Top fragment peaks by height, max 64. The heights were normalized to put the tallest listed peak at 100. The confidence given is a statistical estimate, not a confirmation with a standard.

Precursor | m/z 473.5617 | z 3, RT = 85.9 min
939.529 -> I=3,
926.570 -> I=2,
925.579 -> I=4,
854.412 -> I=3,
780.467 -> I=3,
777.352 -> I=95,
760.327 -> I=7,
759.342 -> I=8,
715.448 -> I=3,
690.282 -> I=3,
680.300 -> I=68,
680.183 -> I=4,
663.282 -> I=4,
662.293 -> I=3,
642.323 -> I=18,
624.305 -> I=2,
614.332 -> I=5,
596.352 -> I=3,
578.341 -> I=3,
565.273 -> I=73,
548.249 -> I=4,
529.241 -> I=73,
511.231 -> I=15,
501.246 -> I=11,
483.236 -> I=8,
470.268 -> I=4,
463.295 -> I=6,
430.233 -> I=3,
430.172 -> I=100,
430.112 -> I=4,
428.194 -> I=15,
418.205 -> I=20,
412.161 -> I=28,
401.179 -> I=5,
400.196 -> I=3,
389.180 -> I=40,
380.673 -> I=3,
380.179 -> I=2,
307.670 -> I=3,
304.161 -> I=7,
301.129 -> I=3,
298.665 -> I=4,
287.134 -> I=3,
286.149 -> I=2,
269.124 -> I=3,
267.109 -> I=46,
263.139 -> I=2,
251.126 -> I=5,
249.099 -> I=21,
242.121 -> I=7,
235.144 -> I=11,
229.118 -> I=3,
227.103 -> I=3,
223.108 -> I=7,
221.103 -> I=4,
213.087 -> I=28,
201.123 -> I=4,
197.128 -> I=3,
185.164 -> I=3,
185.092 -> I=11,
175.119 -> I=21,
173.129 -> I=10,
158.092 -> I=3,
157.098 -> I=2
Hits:
- EHYVIPDFNER (0.99)
Chemical formula: C64H91N17O20
Mass error: +0.5 ppm
Intensity explained: 84%
Bond coverage: 9 of 10
From protein: Glycine--tRNA ligase beta subunit (glyS, O67898)
Protein positions: 206-216
Interpreted peaks: 175.119 y1; 304.161 y2; 418.205 y3; 565.273 y4; 680.300 y5; 777.352 y6; 389.180 y6(2+); 267.109 b2; 430.172 b3; 529.241 b4; 642.323 b5; 854.412 b7; 158.092 y1-NH3; 286.149 y2-H2O; 287.134 y2-NH3; 400.196 y3-H2O; 401.179 y3-NH3; 548.249 y4-NH3; 662.293 y5-H2O; 759.342 y6-H2O; 760.327 y6-NH3; 380.179 y6-H2O(2+); 249.099 b2-H2O; 412.161 b3-H2O; 511.231 b4-H2O; 501.246 a4; 614.332 a5; 185.092 internal PD-CO; 213.087 internal PD; 235.144 internal YV-CO; 263.139 internal YV; 301.129 internal HY

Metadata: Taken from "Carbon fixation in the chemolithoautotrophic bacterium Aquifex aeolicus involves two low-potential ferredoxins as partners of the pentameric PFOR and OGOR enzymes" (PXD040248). This sample is of Aquifex aeolicus origin. Experimental condition: strain: VF5; material: cells; medium: SME mineral medium with H2/CO2 and thiosulfate; time: late exponential phase; extract: soluble fraction. Peptides were produced with trypsin as the protease. Fragmentation was carried out by HCD, with Q Exactive as the instrument.